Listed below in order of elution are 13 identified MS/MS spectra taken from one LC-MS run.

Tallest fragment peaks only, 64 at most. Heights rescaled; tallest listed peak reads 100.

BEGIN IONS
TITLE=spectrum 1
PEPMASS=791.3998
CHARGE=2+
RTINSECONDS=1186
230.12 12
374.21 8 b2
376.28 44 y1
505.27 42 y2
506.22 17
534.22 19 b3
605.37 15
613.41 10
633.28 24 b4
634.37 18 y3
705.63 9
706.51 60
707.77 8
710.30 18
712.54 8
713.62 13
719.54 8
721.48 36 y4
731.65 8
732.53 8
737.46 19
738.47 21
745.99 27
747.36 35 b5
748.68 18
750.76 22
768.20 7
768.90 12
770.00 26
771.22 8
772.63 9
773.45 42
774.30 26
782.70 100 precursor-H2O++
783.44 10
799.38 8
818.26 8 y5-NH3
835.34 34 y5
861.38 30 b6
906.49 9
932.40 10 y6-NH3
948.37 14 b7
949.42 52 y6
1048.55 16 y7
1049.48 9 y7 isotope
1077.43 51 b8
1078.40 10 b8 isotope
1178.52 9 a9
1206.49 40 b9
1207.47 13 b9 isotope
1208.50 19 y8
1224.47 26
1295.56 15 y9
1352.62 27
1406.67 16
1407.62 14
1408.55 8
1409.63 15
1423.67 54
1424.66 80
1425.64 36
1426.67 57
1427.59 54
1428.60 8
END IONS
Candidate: (tmt)-GSC(cam)VNNSEEK(tmt)
Est. probability: 99%
Molecular formula: C58[13C]8H110N16[15N]2O24S | Calculated monoisotopic mass: 1580.7870 Da | Precursor error: -1.2 ppm | Bond coverage: 9 of 9 | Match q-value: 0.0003

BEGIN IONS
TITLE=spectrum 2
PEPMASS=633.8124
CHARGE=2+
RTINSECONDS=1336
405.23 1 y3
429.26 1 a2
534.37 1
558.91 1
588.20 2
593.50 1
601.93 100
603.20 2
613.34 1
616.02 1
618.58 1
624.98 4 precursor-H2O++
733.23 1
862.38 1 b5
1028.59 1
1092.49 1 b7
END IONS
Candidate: (tmt)-NIM(ox)EETER
Est. probability: 90%
Molecular formula: C48[13C]4H88N13[15N]O20S | Calculated monoisotopic mass: 1265.6125 Da | Precursor error: -1.7 ppm | Bond coverage: 2 of 7 | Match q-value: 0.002

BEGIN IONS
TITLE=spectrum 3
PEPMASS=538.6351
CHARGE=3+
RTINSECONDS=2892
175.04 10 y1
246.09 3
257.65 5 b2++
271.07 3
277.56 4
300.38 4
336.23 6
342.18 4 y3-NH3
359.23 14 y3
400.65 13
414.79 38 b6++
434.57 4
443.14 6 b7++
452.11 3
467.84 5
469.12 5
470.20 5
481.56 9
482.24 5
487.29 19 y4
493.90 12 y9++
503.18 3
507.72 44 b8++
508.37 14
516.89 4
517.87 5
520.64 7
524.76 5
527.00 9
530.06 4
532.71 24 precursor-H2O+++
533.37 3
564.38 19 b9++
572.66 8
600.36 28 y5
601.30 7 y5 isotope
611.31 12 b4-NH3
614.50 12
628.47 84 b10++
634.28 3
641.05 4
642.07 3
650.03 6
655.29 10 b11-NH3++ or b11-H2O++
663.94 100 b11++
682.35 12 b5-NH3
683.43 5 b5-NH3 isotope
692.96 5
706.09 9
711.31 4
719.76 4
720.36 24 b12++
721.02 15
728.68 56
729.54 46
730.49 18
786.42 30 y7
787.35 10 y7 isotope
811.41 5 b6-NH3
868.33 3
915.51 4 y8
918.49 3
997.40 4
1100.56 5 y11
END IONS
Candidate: (tmt)-QRGGAEGELQALR
Est. probability: 99%
Molecular formula: C64[13C]4H117N22[15N]O22 | Calculated monoisotopic mass: 1612.8848 Da | Precursor error: -0.8 ppm | Bond coverage: 10 of 12 | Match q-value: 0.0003

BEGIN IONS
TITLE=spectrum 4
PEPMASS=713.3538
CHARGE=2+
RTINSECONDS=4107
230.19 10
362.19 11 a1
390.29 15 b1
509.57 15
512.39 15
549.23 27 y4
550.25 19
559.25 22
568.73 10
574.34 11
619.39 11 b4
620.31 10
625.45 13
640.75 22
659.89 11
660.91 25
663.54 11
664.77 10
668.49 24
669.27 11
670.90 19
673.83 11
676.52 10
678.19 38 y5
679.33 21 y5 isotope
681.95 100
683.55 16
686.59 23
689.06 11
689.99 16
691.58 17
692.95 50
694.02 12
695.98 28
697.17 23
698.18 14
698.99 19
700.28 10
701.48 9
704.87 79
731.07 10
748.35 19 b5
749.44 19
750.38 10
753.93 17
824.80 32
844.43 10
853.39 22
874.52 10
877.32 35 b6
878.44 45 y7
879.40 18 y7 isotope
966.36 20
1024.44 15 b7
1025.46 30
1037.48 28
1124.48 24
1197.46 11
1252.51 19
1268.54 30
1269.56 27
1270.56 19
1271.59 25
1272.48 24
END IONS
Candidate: (tmt)-C(cam)ASAEEFVQR
Est. probability: 98%
Molecular formula: C57[13C]4H97N16[15N]O20S | Calculated monoisotopic mass: 1424.6921 Da | Precursor error: +0.7 ppm | Bond coverage: 6 of 9 | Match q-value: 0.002

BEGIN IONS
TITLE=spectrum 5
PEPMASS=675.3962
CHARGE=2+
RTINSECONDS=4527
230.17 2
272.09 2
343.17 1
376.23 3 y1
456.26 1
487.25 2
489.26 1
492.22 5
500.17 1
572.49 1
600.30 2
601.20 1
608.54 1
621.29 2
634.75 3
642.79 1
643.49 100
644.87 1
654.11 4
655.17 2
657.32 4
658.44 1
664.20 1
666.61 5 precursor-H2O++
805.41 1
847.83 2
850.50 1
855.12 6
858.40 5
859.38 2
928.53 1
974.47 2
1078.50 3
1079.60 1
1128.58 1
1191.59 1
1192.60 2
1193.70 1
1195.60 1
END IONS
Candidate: (tmt)-QEINM(ox)LK(tmt)
Est. probability: 90%
Molecular formula: C53[13C]8H106N12[15N]2O17S | Calculated monoisotopic mass: 1348.7790 Da | Precursor error: -0.9 ppm | Bond coverage: 1 of 6 | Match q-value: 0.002

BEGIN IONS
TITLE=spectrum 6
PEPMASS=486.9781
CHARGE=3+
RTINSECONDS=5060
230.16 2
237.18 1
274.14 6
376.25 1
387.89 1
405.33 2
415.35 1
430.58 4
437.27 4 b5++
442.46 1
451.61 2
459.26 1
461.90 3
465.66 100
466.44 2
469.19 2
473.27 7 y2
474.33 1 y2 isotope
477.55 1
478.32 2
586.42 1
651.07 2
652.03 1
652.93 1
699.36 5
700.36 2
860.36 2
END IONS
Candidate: (tmt)-RM(ox)QLVLPK(tmt)
Est. probability: 90%
Molecular formula: C60[13C]8H121N15[15N]2O15S | Calculated monoisotopic mass: 1457.9158 Da | Precursor error: -2.3 ppm | Bond coverage: 2 of 7 | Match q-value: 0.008

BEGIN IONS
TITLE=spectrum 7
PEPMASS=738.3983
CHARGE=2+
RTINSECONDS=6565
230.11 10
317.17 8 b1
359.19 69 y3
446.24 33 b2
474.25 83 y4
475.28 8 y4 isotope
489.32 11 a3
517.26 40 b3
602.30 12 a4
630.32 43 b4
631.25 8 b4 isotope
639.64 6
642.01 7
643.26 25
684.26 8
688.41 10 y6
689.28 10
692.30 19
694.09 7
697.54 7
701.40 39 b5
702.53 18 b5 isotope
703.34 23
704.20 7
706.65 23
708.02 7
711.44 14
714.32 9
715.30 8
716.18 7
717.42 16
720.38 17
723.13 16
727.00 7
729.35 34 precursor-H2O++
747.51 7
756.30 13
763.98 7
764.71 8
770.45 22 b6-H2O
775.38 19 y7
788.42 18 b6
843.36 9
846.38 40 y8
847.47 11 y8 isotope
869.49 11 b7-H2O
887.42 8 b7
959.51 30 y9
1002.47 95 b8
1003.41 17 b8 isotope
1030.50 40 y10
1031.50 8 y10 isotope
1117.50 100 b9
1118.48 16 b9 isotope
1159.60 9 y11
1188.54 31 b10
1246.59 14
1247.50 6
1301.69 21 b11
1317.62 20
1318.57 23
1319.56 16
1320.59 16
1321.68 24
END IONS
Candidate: (tmt)-SEAIASVDDAIR
Est. probability: 99%
Molecular formula: C59[13C]4H107N16[15N]O23 | Calculated monoisotopic mass: 1474.7830 Da | Precursor error: -0.7 ppm | Bond coverage: 11 of 11 | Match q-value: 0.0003

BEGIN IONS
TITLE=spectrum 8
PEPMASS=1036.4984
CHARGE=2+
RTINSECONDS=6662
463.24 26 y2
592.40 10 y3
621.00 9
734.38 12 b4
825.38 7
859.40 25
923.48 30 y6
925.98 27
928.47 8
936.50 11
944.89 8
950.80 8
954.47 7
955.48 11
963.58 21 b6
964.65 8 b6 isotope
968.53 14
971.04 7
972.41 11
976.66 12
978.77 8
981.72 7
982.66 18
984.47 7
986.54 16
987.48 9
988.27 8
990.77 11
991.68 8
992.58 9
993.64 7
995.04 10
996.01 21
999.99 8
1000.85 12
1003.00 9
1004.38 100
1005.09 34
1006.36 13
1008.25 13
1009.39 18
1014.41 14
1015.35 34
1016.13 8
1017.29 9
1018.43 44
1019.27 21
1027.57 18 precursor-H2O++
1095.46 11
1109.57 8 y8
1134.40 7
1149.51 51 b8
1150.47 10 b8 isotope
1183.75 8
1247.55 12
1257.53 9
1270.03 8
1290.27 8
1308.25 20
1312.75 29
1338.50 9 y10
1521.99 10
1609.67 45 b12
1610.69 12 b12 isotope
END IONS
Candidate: (tmt)-IEFDNDADPM(ox)SESK(tmt)
Est. probability: 90%
Molecular formula: C82[13C]8H140N18[15N]2O33S | Calculated monoisotopic mass: 2070.9821 Da | Precursor error: +0.0 ppm | Bond coverage: 5 of 13 | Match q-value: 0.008

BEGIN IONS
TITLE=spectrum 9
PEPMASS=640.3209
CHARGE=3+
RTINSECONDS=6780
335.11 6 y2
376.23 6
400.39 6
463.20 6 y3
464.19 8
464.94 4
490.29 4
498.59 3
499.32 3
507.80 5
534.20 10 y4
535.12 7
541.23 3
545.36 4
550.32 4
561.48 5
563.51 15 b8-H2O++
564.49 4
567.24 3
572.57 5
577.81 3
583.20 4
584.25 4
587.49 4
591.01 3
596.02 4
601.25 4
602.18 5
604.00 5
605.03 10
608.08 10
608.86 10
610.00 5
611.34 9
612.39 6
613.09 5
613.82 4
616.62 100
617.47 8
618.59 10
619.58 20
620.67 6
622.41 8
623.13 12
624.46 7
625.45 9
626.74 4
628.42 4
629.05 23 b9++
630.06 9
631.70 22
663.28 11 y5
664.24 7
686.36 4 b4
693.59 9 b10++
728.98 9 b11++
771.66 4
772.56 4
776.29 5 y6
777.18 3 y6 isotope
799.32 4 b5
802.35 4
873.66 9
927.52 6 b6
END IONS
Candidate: (tmt)-VNQDLQSELEAQC(cam)R
Est. probability: 90%
Molecular formula: C75[13C]4H132N23[15N]O29S | Calculated monoisotopic mass: 1917.9417 Da | Precursor error: -0.4 ppm | Bond coverage: 8 of 13 | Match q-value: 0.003

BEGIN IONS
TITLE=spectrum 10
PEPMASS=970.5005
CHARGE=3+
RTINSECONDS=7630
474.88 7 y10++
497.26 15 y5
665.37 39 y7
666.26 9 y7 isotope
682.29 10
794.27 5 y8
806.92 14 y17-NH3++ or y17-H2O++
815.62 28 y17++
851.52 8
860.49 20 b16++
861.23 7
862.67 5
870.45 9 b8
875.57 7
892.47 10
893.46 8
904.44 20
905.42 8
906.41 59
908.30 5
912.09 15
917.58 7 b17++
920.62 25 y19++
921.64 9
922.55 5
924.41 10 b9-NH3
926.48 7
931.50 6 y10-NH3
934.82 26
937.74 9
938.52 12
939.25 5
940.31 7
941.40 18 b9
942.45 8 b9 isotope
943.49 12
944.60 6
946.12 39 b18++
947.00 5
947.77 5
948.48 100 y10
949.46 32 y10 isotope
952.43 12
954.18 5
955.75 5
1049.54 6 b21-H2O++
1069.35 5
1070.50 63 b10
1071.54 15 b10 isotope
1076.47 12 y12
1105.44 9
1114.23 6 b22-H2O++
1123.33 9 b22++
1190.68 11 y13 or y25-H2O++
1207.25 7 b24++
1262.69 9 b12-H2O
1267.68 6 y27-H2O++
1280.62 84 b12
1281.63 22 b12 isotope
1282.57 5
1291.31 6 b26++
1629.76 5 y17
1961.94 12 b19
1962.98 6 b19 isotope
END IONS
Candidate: (tmt)-GAGPTGAEAEPLPTQLNGAPGEPAPAGPR
Est. probability: 90%
Molecular formula: C123[13C]4H202N35[15N]O42 | Calculated monoisotopic mass: 2908.4882 Da | Precursor error: -2.9 ppm | Bond coverage: 12 of 28 | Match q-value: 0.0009

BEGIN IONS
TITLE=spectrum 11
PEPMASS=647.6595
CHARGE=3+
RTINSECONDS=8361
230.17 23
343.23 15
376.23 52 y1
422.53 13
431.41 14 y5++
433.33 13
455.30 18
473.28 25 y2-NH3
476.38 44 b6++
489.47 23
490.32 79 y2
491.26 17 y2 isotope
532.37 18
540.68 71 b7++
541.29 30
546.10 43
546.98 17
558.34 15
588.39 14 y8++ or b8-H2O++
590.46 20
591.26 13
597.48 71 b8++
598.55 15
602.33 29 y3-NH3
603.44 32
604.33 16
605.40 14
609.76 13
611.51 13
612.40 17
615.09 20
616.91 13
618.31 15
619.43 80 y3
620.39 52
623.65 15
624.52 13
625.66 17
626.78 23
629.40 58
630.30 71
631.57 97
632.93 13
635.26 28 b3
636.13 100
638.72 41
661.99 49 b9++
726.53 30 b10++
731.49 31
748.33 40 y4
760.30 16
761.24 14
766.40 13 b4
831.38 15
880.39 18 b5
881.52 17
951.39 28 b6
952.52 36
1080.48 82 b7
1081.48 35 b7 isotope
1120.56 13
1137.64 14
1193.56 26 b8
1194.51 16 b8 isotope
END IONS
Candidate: (tmt)-FEEMNAELEENK(tmt)
Est. probability: 99%
Molecular formula: C78[13C]8H135N17[15N]2O29S | Calculated monoisotopic mass: 1939.9603 Da | Precursor error: -1.9 ppm | Bond coverage: 9 of 11 | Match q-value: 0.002

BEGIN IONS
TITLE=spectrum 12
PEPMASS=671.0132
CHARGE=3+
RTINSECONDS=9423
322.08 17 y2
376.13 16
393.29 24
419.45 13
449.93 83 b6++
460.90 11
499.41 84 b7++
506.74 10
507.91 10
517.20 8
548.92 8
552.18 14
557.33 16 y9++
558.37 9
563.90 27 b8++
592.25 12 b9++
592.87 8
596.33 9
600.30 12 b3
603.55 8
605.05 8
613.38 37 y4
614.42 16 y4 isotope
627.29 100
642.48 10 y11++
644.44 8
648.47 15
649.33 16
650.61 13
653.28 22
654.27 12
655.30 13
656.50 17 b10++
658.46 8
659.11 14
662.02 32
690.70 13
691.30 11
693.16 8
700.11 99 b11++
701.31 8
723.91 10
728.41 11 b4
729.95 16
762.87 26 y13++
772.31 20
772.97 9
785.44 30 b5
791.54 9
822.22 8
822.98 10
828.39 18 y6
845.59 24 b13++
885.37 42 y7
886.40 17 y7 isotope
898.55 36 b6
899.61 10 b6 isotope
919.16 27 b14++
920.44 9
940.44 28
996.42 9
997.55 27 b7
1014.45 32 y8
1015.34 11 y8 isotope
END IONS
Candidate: (tmt)-C(cam)PIQGLVEGQSYQFR
Est. probability: 99%
Molecular formula: C86[13C]4H140N23[15N]O26S | Calculated monoisotopic mass: 2010.0196 Da | Precursor error: -0.9 ppm | Bond coverage: 12 of 14 | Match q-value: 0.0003

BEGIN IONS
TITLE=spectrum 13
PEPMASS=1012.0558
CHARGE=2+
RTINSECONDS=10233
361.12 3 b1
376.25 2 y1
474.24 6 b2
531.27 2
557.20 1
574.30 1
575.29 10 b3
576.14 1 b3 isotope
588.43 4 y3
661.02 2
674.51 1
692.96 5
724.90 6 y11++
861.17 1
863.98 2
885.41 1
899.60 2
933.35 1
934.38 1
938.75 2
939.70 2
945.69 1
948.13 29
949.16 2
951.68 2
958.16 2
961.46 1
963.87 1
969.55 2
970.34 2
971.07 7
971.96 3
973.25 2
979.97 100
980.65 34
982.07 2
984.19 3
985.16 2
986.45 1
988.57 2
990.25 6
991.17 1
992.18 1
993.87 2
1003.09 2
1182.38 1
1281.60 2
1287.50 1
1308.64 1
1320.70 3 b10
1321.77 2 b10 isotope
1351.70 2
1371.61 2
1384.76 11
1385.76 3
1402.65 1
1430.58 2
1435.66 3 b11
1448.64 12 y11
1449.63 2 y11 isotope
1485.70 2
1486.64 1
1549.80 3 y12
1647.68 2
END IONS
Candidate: (tmt)-MLTPPM(ox)GTVM(ox)DVLK(tmt)
Est. probability: 90%
Molecular formula: C83[13C]8H157N17[15N]2O25S3 | Calculated monoisotopic mass: 2022.0969 Da | Precursor error: +0.1 ppm | Bond coverage: 6 of 13 | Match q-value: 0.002

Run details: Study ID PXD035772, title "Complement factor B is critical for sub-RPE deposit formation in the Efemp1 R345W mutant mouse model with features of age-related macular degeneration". Sample: Mus musculus. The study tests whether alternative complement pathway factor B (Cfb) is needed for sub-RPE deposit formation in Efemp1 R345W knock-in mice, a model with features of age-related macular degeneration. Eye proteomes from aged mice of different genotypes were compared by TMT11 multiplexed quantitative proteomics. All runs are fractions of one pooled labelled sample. Protease used: trypsin. MS instrument: Orbitrap Fusion Lumos | fragmentation: CID. The fragment scans are low resolution (about ±0.5 m/z).